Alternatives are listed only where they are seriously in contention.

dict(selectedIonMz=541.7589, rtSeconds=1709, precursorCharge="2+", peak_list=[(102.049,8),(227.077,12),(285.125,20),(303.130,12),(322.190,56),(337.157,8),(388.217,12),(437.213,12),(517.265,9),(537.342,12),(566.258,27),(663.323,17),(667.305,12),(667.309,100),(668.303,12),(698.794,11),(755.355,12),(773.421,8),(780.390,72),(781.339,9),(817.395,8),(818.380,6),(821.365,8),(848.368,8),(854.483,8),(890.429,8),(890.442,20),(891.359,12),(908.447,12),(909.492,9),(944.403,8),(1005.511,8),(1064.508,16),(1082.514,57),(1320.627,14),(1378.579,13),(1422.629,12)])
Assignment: SSQITEDFR [99%]
PTMs: none; Elemental formula: C45H71N13O18; Mass error: -0.7 ppm; Share of listed intensity explained: 43%; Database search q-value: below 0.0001; Source protein: Acyl-CoA 6-desaturase (Fads2, Q9Z0R9); Residues: 106-114; Organism: Mus musculus
Annotated peaks:
b_3+	303.13
y_2+	322.19
y_3+	437.21
b_5+	517.27
y_4+	566.26
y_5+	667.31
y_6+	780.39
y_7-H2O+	890.44
y_7+	908.45
precursor+	1082.51

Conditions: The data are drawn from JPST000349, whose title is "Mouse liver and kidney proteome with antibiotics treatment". The sample originates from Mus musculus. The study asks how dysbiosis (altered gut flora, for example after antibiotic treatment) changes protein levels in mouse liver and kidney, focusing on drug-metabolizing enzymes and transporters relevant to pharmacokinetics. The protease used was trypsin. Instrument: TripleTOF 5600.